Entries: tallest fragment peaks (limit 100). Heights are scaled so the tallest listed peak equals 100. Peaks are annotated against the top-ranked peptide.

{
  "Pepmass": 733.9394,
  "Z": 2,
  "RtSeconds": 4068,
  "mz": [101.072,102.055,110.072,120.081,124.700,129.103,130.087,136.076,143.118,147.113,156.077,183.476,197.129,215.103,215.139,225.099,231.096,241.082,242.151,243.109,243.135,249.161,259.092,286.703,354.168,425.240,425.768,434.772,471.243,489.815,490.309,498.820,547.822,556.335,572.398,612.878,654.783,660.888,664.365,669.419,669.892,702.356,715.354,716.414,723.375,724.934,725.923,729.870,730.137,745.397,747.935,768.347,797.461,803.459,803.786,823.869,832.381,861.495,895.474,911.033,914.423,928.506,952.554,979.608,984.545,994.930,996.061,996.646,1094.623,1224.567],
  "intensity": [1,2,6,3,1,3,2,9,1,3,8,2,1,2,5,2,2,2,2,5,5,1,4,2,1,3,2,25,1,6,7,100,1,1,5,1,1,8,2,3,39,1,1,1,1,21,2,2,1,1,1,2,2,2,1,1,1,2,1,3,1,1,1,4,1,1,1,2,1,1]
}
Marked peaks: 147.113 y1 +K; 572.398 y4 +RIR; 996.646 y8; 498.820 y8^2; 556.335 y9^2 +D; 612.878 y10^2 +I; 669.419 y11^2 +I; 243.135 b2 +EI; 471.243 b4 +ID; 895.474 b8; 660.888 b11^2 +RIR; 129.103 y1-H2O; 130.087 y1-NH3; 979.608 y8-NH3; 489.815 y8-H2O^2; 490.309 y8-NH3^2; 1094.623 y9-NH3; 547.822 y9-NH3^2; 102.055 a1; 215.139 a2; 724.934 parent-H2O^2; 197.129 internal-PV; 425.240 internal-IDPV
First choice: EIIDPVLDRIRK [99%]
PTMs: none | Formula: C65H115N19O19 | Theoretical neutral mass: 1465.8617 Da | Error: +1.8 ppm | Intensity explained: 54% | Bond coverage: 6 of 11 | Protein match: Tubulin alpha-4A chain (Tuba4a, P68368) | Observed mass: 1465.864 Da | Residues whose order the peaks leave open: P5-D8, R9-R11

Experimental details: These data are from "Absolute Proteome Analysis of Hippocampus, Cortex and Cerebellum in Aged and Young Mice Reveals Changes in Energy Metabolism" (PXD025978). This one is from Mus musculus. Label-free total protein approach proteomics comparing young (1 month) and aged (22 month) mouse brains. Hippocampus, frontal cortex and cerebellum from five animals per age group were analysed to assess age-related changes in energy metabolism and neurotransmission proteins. Sample details: strain: C57BL/10J; extract: SDS lysate, MED FASP LysC and trypsin digest. enzyme=trypsin. The instrument in this experiment was Q Exactive HF; ions were fragmented by HCD.